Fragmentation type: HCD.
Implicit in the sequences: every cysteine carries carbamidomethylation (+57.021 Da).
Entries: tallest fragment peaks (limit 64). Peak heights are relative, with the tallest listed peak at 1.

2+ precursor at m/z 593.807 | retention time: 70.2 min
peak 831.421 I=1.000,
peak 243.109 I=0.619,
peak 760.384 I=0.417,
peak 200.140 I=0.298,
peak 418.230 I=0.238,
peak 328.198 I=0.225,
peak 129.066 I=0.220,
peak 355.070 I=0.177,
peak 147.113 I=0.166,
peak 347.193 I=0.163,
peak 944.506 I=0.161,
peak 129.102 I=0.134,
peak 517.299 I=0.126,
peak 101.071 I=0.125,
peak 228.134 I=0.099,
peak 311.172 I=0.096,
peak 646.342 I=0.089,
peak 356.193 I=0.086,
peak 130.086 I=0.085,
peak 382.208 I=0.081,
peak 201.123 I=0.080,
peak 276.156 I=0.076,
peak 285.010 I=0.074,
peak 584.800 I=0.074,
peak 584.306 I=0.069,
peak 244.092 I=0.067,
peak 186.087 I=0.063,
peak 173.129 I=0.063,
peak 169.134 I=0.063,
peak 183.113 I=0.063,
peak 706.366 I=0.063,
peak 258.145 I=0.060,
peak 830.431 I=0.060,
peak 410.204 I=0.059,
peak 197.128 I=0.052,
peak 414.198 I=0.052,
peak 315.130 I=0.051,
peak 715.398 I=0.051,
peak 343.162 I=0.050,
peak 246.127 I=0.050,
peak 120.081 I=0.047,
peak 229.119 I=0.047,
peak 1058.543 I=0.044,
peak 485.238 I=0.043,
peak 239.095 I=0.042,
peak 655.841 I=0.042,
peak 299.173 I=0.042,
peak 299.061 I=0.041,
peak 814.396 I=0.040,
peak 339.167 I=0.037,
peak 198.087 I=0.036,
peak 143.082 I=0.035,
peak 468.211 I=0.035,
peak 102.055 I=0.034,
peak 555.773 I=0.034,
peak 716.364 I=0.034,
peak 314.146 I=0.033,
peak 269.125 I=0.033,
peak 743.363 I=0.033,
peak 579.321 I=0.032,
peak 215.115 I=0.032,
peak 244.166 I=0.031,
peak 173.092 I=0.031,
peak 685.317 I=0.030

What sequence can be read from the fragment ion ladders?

The precursor at m/z 593.807 with charge 2+ has a neutral mass of 1185.599 Da.

y ladder as read from the C-terminus, with water plus a proton (19.018) as the base:
y1 147.113: +128.095 = K
y2 276.156: +129.043 = E
y3 347.193: +71.037 = A
y4 418.230: +71.037 = A
y5 517.299: +99.069 = V
y6 646.342: +129.043 = E
y7 760.384: +114.042 = N
y8 831.421: +71.037 = A
y9 944.506: +113.085 = L/I
y10 1058.543: +114.037 = N
Remaining mass between the last y ion and MH+: 128.06 = a gap that may be Q, or A + G (this step gives no order)

b ladder, read from the N-terminal end, beginning with a proton (1.007):
b ion 129.066: +128.059 = a gap that may be Q, or A + G (this step gives no order)
b ion 243.109: +114.043 = N
b ion 356.193: +113.084 = L/I

Putting the steps together: (128.059 Da)NLANEVAAEK. This is not a full sequence. L = Leu or Ile.

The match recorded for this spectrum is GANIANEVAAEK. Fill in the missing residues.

- GA: calculated 128.059, observed 128.059
Peptide mass: 1185.599 Da (calculated).

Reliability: 99%
Labelled peaks:
831.421 → y8
243.109 → b3
760.384 → y7
200.140 → internal NI-28
418.230 → y4
328.198 → a4
129.066 → b2
147.113 → y1
347.193 → y3
944.506 → y9
129.102 → y1-18
517.299 → y5
101.071 → a2
228.134 → internal NI
646.342 → y6
356.193 → b4
130.086 → y1-17
201.123 → internal EV-28
276.156 → y2
584.800 → precursor-18^2+
244.092 → internal NE
186.087 → internal AN
258.145 → y2-18
410.204 → b5-17
414.198 → internal ANEV
315.130 → internal ANE
343.162 → internal NEV
229.119 → internal EV
1058.543 → y10
299.173 → internal ANI
814.396 → y8-17
339.167 → b4-17
143.082 → internal AA
102.055 → imm(E)
743.363 → y7-17
215.115 → a3